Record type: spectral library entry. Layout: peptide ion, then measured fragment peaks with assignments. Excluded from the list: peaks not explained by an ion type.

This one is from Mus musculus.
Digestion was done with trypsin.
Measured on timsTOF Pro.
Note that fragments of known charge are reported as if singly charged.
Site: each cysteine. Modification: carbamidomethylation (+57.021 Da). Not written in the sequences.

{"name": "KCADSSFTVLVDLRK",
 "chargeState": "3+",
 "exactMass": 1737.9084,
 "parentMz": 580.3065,
 "masses": [416.294,472.299,498.726,531.331,562.224,630.390,649.257,743.476,842.546,879.365,943.588],
 "heights": [299,159,130,209,253,712,212,999,160,262,157],
 "ion": ["y3+","y8++","b9++","y4+","b5+","y5+","b6+","y6+","y7+","b8-H2O+","y8+"]}
Confidence: confident, 99%